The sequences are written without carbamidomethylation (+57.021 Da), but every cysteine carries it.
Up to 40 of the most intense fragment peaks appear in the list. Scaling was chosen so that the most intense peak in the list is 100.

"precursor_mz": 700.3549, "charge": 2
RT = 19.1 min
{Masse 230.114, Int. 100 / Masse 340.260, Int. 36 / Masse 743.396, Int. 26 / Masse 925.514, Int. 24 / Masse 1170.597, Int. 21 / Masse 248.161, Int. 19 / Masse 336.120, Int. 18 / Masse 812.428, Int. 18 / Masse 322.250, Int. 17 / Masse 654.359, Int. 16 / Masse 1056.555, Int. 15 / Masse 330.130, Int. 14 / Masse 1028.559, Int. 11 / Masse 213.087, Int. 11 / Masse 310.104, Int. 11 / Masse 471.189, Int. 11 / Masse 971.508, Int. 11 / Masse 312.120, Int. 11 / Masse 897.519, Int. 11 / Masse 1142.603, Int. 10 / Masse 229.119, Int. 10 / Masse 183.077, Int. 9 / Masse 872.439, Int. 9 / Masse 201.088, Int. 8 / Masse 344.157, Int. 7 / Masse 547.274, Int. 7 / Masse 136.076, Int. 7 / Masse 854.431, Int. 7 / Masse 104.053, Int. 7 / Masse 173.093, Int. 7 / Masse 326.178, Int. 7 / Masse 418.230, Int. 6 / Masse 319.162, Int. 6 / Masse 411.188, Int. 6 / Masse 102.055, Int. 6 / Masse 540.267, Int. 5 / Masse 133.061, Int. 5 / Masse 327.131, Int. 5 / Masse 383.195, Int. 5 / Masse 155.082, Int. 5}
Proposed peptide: EAEVVEPVEVDGK
Match probability: 99%
Alternatives: none close
Matched intensity: 25%
Bond coverage: 8 of 12
Peptide ends: one end was not made by the enzyme
Order not fixed by the main ion series: E1-A2, P7-V8, D11-K13
Explained peaks:
{Masse 230.114, Int. 100 ? / Masse 340.260, Int. 36 ? / Masse 743.396, Int. 26 y7 / Masse 925.514, Int. 24 ? / Masse 1170.597, Int. 21 ? / Masse 248.161, Int. 19 ? / Masse 336.120, Int. 18 ? / Masse 812.428, Int. 18 ? / Masse 322.250, Int. 17 ? / Masse 654.359, Int. 16 ? / Masse 1056.555, Int. 15 ? / Masse 330.130, Int. 14 b3 / Masse 1028.559, Int. 11 ? / Masse 213.087, Int. 11 ? / Masse 310.104, Int. 11 ? / Masse 471.189, Int. 11 ? / Masse 971.508, Int. 11 y9 / Masse 312.120, Int. 11 b3-H2O / Masse 897.519, Int. 11 ? / Masse 1142.603, Int. 10 ? / Masse 229.119, Int. 10 ? / Masse 183.077, Int. 9 b2-H2O / Masse 872.439, Int. 9 y8 / Masse 201.088, Int. 8 b2 / Masse 344.157, Int. 7 ? / Masse 547.274, Int. 7 y5 / Masse 136.076, Int. 7 ? / Masse 854.431, Int. 7 y8-H2O / Masse 104.053, Int. 7 ? / Masse 173.093, Int. 7 a2 / Masse 326.178, Int. 7 ? / Masse 418.230, Int. 6 y4 / Masse 319.162, Int. 6 y3 / Masse 411.188, Int. 6 b4-H2O / Masse 102.055, Int. 6 a1 / Masse 540.267, Int. 5 internal PVEVD / Masse 133.061, Int. 5 ? / Masse 327.131, Int. 5 ? / Masse 383.195, Int. 5 ? / Masse 155.082, Int. 5 ?}

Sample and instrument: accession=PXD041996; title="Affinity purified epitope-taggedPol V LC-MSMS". The sample under study is from Arabidopsis thaliana. Recorded for this sample: strain: T87 cell line; material: cultured cells; genotype: stably expressing 3xFLAG-10xHis-NRPE1 and GFP; extract: anti-FLAG affinity purified Pol V complex; medium: JPL3 medium. Protease: trypsin. MS/MS on Q Exactive, fragmentation by HCD.